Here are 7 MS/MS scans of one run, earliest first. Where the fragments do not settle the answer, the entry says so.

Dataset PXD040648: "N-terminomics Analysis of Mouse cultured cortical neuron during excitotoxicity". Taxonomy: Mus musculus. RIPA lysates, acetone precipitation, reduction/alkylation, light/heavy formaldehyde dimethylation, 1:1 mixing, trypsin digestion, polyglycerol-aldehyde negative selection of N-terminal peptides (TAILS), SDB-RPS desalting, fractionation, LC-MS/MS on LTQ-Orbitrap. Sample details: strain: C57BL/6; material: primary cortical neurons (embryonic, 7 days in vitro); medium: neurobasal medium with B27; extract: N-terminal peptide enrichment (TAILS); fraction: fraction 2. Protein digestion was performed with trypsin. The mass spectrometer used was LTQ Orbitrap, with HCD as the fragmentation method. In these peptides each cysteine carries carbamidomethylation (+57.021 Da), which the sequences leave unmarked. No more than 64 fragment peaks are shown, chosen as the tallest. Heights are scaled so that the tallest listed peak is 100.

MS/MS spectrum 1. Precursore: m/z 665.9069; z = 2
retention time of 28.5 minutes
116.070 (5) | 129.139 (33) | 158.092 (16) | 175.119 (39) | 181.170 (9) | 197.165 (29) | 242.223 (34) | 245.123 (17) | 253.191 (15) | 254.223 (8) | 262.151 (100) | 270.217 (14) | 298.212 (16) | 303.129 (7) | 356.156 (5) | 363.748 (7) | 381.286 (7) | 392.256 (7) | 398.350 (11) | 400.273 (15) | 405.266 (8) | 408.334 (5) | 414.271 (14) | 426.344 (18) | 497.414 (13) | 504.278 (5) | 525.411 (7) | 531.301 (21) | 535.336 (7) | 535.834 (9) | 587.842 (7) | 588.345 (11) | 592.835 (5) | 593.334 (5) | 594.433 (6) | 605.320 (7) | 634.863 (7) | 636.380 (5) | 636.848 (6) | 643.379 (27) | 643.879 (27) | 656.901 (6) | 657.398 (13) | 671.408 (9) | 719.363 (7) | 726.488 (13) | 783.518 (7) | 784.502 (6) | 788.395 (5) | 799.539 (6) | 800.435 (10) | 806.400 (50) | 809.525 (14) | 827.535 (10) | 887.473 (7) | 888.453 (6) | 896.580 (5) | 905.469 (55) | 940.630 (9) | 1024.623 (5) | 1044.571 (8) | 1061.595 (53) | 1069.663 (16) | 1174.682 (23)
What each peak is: 129.139 a1; 158.092 y1-NH3; 175.119 y1; 242.223 a2; 245.123 y2-NH3; 253.191 b2-NH3; 262.151 y2; 270.217 b2; 298.212 b5-NH3++; 303.129 int SNT; 363.748 b6++; 398.350 a3; 405.266 b7-H2O++; 408.334 b3-H2O; 414.271 b7++; 426.344 b3; 497.414 a4; 504.278 y4; 525.411 b4; 531.301 y9++; 535.336 b9++; 535.834 b9++ M+1; 587.842 y10++; 594.433 b5-H2O; 605.320 y5; 656.901 precursor-H2O++; 657.398 precursor-NH3++; 719.363 y6; 726.488 b6; 788.395 y7-H2O; 799.539 a7; 806.400 y7; 809.525 b7-H2O; 827.535 b7; 905.469 y8; 1044.571 y9-NH3; 1061.595 y9; 1069.663 b9; 1174.682 y10
Shortlist:
1) [Dimethyl]-KIK[Dimethyl]VSNTLESR [favoured]
2) K[Dimethyl]IK[Dimethyl]VSNTLESR [outside chance]

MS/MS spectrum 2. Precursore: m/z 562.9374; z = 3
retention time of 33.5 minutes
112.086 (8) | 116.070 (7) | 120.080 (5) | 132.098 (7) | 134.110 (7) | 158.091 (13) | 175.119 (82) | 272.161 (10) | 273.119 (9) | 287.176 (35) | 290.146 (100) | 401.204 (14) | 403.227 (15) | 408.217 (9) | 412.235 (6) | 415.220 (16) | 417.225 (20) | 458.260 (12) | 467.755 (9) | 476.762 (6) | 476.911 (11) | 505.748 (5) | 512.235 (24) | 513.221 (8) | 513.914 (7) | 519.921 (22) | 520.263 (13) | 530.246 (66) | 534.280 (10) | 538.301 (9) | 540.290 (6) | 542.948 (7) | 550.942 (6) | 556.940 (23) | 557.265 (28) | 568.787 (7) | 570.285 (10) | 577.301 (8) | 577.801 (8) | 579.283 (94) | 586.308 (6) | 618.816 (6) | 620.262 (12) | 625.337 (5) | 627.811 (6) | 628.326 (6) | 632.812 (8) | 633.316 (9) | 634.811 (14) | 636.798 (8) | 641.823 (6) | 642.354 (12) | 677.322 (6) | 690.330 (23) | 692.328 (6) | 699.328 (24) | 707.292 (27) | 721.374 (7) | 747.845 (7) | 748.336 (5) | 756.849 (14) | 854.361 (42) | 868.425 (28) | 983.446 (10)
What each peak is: 112.086 R-NH3 immonium; 120.080 F immonium; 158.091 y1-NH3; 175.119 y1; 272.161 int K[Dimethyl]D; 273.119 y2-NH3; 290.146 y2; 401.204 int EK[Dimethyl]D; 408.217 b6-H2O++; 415.220 b3; 417.225 b6++; 476.911 y11+++; 505.748 y8++; 512.235 b4-H2O; 513.221 b4-NH3; 519.921 y12+++; 530.246 b4; 534.280 b8++; 538.301 int FK[Dimethyl]FS; 556.940 precursor-H2O+++; 557.265 precursor-NH3+++; 568.787 b9-H2O++; 570.285 y9-H2O++; 579.283 y9++; 620.262 y5; 632.812 b10-H2O++; 633.316 b10-NH3++; 636.798 y10++; 641.823 b10++; 677.322 b5; 690.330 b11-H2O++; 699.328 b11++; 707.292 y6; 747.845 b12-H2O++; 748.336 b12-NH3++; 756.849 b12++; 854.361 y7
Shortlist:
1) EEK[Dimethyl]DFK[Dimethyl]FSSQDDR [probable]

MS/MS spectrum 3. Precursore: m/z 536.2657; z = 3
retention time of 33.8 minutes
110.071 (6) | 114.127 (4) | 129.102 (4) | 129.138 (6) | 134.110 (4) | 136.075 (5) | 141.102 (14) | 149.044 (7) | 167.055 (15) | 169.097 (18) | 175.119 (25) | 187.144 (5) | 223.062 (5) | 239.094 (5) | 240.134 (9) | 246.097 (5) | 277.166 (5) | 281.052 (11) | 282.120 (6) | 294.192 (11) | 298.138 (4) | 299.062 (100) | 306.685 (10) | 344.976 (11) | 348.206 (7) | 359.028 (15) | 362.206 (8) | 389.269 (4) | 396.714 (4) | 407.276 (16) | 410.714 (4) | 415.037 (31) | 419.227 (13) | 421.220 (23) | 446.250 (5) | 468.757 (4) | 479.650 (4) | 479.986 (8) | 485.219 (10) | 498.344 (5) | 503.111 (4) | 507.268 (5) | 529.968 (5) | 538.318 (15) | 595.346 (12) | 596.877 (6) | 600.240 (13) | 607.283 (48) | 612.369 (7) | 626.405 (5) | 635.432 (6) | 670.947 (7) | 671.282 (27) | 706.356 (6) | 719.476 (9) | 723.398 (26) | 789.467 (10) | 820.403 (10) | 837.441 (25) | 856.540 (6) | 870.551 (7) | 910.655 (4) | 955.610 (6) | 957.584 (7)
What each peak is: 110.071 H immonium; 129.138 a1; 136.075 Y immonium; 175.119 y1; 277.166 b2-NH3; 294.192 b2; 362.206 b6++; 389.269 b3-H2O; 407.276 b3; 410.714 b7-NH3++; 419.227 b7++; 421.220 y3-CH4SO; 468.757 b8++; 485.219 y3; 538.318 b4; 595.346 b5; 600.240 y4; 607.283 y5-CH4SO; 671.282 y5; 706.356 y6-CH4SO; 723.398 b6; 820.403 b7-NH3; 837.441 b7
Shortlist:
1) K[Dimethyl]HIMGQNVADYM[Oxidation]R [favoured]

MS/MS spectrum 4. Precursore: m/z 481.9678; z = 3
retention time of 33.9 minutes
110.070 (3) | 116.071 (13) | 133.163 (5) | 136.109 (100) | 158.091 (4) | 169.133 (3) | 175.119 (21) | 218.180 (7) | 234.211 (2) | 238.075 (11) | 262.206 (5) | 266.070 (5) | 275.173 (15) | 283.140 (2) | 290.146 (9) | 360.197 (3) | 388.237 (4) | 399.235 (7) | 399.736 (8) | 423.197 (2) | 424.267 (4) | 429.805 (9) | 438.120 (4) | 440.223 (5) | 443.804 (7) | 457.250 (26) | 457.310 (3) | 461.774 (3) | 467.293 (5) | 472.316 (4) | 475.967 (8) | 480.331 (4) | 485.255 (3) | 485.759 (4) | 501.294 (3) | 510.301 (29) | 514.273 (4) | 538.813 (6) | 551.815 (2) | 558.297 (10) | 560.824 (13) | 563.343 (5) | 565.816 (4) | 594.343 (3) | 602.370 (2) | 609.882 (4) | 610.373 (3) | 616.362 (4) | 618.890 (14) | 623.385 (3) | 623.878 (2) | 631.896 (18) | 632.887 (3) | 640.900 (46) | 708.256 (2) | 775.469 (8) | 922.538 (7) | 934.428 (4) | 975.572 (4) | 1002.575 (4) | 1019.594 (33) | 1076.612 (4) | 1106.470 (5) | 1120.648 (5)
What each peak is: 136.109 a1; 158.091 y1-NH3; 175.119 y1; 218.180 int GK[Dimethyl:2H(4)]; 234.211 int K[Dimethyl:2H(4)]T-CO; 262.206 int K[Dimethyl:2H(4)]T; 283.140 int PGQ; 360.197 y3; 388.237 y7++; 440.223 y4-NH3; 443.804 b7++; 457.250 y4; 461.774 y8++; 475.967 precursor-H2O+++; 501.294 y9-H2O++; 510.301 y9++; 551.815 y10-H2O++; 558.297 y5; 560.824 y10++; 631.896 y11-H2O++; 640.900 y11++; 775.469 y7; 922.538 y8; 1002.575 y9-NH3; 1019.594 y9; 1120.648 y10
Shortlist:
1) [Dimethyl:2H(4)]-MK[Dimethyl:2H(4)]TPFGK[Dimethyl:2H(4)]TPGQR [probable]

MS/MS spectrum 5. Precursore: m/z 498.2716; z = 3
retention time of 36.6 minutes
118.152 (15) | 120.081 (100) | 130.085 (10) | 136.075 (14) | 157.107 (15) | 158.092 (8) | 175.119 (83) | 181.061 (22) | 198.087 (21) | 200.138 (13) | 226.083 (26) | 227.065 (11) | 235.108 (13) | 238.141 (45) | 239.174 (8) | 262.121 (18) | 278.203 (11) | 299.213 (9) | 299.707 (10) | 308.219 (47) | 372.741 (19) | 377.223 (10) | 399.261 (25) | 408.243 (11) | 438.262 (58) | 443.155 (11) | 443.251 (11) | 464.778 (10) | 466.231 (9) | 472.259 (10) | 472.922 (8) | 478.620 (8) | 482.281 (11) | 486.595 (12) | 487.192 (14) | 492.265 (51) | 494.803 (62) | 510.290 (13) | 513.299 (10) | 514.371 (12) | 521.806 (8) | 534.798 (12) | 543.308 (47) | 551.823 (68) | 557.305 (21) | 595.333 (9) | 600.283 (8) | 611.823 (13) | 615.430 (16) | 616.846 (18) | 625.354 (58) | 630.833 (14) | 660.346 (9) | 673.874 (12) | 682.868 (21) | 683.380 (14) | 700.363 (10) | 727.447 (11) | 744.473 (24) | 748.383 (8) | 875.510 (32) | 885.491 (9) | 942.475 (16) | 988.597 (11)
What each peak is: 120.081 F immonium; 157.107 y1-H2O; 158.092 y1-NH3; 175.119 y1; 226.083 b2-H2O; 227.065 b2-NH3; 262.121 int FN; 299.707 y4-NH3++; 308.219 y4++; 372.741 y5++; 438.262 y6++; 487.192 b4-H2O; 492.265 precursor-H2O+++; 494.803 y7++; 543.308 y8-NH3++; 551.823 y8++; 600.283 b5-H2O; 615.430 y4; 616.846 y9-NH3++; 625.354 y9++; 682.868 y10++; 727.447 y5-NH3; 744.473 y5; 875.510 y6; 988.597 y7
Shortlist:
1) QDFNLMEQK[Dimethyl]K[Dimethyl]R [probable]

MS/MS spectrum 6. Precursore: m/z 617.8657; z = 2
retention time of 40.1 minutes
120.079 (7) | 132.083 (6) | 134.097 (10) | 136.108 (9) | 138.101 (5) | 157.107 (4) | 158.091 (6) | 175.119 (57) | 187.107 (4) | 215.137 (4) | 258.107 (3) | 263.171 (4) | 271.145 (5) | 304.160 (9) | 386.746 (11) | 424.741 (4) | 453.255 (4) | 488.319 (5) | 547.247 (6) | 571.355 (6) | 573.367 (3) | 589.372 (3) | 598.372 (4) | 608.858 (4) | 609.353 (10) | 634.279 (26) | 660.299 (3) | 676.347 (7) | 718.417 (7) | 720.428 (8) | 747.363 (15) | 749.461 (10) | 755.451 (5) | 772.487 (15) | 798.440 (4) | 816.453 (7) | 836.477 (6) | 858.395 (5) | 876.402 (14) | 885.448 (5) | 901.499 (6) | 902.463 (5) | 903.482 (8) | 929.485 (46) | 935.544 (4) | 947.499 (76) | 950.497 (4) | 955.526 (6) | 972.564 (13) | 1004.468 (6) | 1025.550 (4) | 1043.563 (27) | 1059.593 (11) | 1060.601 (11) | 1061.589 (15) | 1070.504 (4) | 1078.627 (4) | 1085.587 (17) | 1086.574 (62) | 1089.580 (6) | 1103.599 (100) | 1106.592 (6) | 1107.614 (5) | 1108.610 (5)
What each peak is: 157.107 y1-H2O; 158.091 y1-NH3; 175.119 y1; 258.107 int AEG; 263.171 b2; 386.746 y7++; 608.858 precursor-H2O++; 609.353 precursor-NH3++; 755.451 y7-NH3; 772.487 y7; 955.526 y9-NH3; 972.564 y9; 1060.601 b10; 1085.587 y10-H2O; 1086.574 y10-NH3; 1103.599 y10
Shortlist:
1) [Dimethyl:2H(4)]-VMAEGTAVLRR [outside chance]

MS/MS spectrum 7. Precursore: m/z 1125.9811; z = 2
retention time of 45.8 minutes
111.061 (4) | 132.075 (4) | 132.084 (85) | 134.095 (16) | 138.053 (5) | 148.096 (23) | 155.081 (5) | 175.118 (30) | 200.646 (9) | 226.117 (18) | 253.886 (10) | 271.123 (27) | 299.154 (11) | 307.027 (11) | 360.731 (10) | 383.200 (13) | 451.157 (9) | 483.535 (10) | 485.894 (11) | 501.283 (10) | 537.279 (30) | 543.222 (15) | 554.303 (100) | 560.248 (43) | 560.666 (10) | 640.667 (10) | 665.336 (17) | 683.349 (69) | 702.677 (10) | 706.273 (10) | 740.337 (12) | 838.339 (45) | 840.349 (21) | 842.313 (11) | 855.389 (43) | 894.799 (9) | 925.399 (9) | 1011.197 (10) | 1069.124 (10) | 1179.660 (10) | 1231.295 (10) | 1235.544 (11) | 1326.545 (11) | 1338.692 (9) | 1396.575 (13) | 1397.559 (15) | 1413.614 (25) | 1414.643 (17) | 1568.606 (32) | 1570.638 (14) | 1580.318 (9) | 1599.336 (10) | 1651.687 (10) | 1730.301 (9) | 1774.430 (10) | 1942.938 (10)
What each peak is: 132.084 a1; 155.081 int PG; 175.118 y1; 226.117 int PQ; 299.154 b2-NH3; 383.200 y3-NH3; 537.279 y5-NH3; 543.222 b4-NH3; 554.303 y5; 560.248 b4; 665.336 y6-H2O; 683.349 y6; 706.273 b5-NH3; 838.339 b6; 855.389 y8; 1396.575 b11; 1413.614 y13; 1568.606 b13
Shortlist:
1) [Dimethyl]-MREDYDSVEQDGDEPGPQR [uncertain]